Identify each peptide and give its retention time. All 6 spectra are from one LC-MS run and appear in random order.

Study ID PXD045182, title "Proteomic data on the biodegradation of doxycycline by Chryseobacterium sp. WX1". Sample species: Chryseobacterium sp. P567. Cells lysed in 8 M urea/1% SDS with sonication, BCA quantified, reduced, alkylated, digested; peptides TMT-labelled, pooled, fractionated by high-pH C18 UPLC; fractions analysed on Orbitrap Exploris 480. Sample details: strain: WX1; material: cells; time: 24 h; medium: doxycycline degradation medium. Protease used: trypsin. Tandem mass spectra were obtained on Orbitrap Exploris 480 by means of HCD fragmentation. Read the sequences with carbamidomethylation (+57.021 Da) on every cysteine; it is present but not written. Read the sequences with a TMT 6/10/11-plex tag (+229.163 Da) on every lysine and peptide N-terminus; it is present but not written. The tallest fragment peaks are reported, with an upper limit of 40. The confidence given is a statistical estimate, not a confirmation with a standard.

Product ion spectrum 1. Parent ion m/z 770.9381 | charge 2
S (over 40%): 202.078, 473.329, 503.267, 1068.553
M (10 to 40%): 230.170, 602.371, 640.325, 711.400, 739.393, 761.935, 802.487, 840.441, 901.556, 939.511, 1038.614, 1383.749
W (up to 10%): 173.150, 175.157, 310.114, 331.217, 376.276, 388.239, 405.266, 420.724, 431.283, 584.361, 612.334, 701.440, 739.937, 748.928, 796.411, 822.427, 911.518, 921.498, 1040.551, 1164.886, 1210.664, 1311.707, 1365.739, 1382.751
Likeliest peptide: TGDHVTVEPK, near certain, 99%
Marked peaks: y1 = 376.276, y2 = 473.329, y3 = 602.371, y4 = 701.440, y5 = 802.487, y6 = 901.556, y7 = 1038.614, y9 = 1210.664, b1 = 331.217, b2 = 388.239, b3 = 503.267, b4 = 640.325, b5 = 739.393, b6 = 840.441, b6++ = 420.724, b7 = 939.511, b8 = 1068.553, y3-H2O = 584.361, b6-H2O = 822.427, b7-H2O = 921.498, a4 = 612.334, a5 = 711.400, a7 = 911.518, a8 = 1040.551, precursor-H2O++ = 761.935, int. GDH = 310.114, intact tag = 230.170
Elution time: 17.0 minutes

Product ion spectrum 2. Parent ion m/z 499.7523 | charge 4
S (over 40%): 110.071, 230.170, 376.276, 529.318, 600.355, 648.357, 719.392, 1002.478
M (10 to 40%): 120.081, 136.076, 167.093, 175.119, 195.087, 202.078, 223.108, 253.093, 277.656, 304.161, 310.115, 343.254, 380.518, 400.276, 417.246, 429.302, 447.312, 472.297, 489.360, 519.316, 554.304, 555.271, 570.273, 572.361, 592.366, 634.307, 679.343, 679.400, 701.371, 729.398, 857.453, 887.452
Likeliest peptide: LEGAEAGHDWFHIER, near certain, 99%
Marked peaks: y1 = 175.119, y2 = 304.161, y3 = 417.246, y4 = 554.304, y4++ = 277.656, y5 = 701.371, y6 = 887.452, y7 = 1002.478, y8++ = 570.273, y8+++ = 380.518, y10++ = 634.307, b1 = 343.254, b2 = 472.297, b3 = 529.318, b4 = 600.355, b5 = 729.398, b7 = 857.453, b9++ = 555.271, a4 = 572.361, int. GH-CO = 167.093, int. GH = 195.087, int. HD = 253.093, int. GHD = 310.115, imm. H = 110.071, imm. F = 120.081, intact tag = 230.170
Elution time: 31.1 minutes

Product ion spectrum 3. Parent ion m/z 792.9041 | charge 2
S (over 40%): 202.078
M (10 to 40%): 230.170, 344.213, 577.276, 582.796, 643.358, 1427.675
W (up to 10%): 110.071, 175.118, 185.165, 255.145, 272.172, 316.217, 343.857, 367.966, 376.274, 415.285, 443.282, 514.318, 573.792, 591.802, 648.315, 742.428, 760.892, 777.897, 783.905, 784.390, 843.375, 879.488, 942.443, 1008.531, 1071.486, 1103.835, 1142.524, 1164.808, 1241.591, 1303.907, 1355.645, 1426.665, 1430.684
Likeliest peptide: NVAEVHESSMPR, near certain, 99%
Marked peaks: y1 = 175.118, y2 = 272.172, y5 = 577.276, y7 = 843.375, y8 = 942.443, y9 = 1071.486, y10 = 1142.524, y11 = 1241.591, b1 = 344.213, b2 = 443.282, b3 = 514.318, b4 = 643.358, b5 = 742.428, b6 = 879.488, b7 = 1008.531, b9++ = 591.802, y2-NH3 = 255.145, b9-H2O++ = 582.796, b10-H2O++ = 648.315, a1 = 316.217, a2 = 415.285, precursor-NH3++ = 784.390, imm. H = 110.071, intact tag = 230.170
Elution time: 16.4 minutes

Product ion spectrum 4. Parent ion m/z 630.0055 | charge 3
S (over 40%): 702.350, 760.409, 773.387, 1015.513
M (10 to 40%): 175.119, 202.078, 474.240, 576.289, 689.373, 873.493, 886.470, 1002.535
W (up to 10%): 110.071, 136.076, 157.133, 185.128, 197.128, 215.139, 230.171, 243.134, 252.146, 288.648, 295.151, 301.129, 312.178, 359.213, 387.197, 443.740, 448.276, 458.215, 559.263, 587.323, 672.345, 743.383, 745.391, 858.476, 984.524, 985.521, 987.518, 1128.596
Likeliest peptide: EDLDAIEIALTYHR, near certain, 99%
Marked peaks: y1 = 175.119, y2 = 312.178, y4 = 576.289, y4++ = 288.648, y5 = 689.373, y6 = 760.409, y7 = 873.493, y8 = 1002.535, b1 = 359.213, b2 = 474.240, b3 = 587.323, b4 = 702.350, b5 = 773.387, b6 = 886.470, b7 = 1015.513, b8 = 1128.596, y2-NH3 = 295.151, y3-NH3 = 458.215, y4-NH3 = 559.263, y5-NH3 = 672.345, y6-NH3 = 743.383, y8-H2O = 984.524, a5 = 745.391, a6 = 858.476, a7 = 987.518, int. AI-CO = 157.133, int. AI = 185.128, int. LT-H2O = 197.128, int. LT = 215.139, int. IE = 243.134, int. YH = 301.129, imm. H = 110.071, imm. Y = 136.076, intact tag = 230.171, y8-H2O isotope = 985.521
Elution time: 41.1 minutes

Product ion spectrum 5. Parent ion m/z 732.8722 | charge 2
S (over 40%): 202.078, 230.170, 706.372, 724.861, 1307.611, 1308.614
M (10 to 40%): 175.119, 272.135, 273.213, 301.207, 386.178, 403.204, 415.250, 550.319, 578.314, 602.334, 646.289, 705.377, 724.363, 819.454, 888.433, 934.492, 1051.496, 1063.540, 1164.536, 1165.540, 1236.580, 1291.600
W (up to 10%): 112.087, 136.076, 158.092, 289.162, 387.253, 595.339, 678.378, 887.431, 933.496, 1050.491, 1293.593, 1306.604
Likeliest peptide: ANYQINENNR, very likely, 90%; ANYQLNENNR, long shot, 10%
Marked peaks (top candidate): y1 = 175.119, y2 = 289.162, y3 = 403.204, y5 = 646.289, y7 = 887.431, y8 = 1050.491, y9 = 1164.536, b1 = 301.207, b2 = 415.250, b3 = 578.314, b4 = 706.372, b5 = 819.454, b6 = 933.496, y1-NH3 = 158.092, y2-NH3 = 272.135, y3-NH3 = 386.178, a1 = 273.213, a2 = 387.253, a3 = 550.319, a4 = 678.378, precursor-NH3++ = 724.363, imm. R-NH3 = 112.087, imm. Y = 136.076, intact tag = 230.170
Elution time: 15.7 minutes

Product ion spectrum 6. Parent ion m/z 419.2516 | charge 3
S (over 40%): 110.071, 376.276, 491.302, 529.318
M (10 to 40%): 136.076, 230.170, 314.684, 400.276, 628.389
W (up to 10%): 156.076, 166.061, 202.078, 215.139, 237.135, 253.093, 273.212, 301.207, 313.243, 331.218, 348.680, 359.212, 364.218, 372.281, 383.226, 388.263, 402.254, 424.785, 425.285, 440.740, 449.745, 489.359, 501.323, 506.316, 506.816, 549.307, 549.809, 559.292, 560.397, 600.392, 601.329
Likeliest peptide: AVEVHDK, near certain, 99%
Marked peaks: y1 = 376.276, y2 = 491.302, y3++ = 314.684, y4++ = 364.218, b1 = 301.207, b2 = 400.276, b3 = 529.318, b4 = 628.389, b5++ = 383.226, b6++ = 440.740, a1 = 273.212, a2 = 372.281, a3 = 501.323, a4 = 600.392, int. VH = 237.135, int. HD = 253.093, imm. H = 110.071, intact tag = 230.170
Elution time: 15.2 minutes